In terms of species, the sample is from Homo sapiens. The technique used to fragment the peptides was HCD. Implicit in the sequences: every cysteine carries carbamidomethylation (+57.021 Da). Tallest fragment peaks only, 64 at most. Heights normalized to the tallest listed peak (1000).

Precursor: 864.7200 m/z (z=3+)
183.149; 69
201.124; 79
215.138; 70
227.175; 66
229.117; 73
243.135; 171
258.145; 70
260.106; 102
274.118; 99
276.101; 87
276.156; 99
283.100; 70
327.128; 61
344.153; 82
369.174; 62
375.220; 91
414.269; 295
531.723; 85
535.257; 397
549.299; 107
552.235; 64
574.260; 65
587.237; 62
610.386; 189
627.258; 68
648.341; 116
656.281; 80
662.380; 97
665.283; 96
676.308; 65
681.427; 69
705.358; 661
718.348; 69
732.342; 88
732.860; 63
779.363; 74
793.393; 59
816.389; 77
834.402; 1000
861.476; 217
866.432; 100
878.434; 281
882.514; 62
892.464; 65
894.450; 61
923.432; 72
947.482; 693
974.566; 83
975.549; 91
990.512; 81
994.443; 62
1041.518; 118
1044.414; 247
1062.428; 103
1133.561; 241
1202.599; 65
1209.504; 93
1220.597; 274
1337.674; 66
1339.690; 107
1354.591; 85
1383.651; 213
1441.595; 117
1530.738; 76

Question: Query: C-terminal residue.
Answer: K (lysine).

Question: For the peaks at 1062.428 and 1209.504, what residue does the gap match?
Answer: A gap of 147.076 fits phenylalanine (F), residue mass 147.068.

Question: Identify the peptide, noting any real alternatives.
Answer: ASGQGTSEENTFYSWLEGLCVEK, 0.99

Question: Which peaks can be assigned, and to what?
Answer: 201.124 -> int VE-CO; 215.138 -> int LE-CO; 229.117 -> int VE; 243.135 -> int LE; 258.145 -> y2-H2O; 260.106 -> int CV; 274.118 -> int SW; 276.156 -> y2; 327.128 -> b4-NH3; 344.153 -> b4; 375.220 -> y3; 535.257 -> y4; 648.341 -> y5; 705.358 -> y6; 816.389 -> y13++; 834.402 -> y7; 947.482 -> y8; 1044.414 -> b11-H2O; 1062.428 -> b11; 1133.561 -> y9; 1202.599 -> y10-H2O; 1209.504 -> b12; 1220.597 -> y10; 1383.651 -> y11; 1441.595 -> b14-H2O; 1530.738 -> y12

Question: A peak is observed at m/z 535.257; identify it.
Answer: The m/z 535.257 peak is y4, meaning the last 4 residues (CVEK), charge 1+.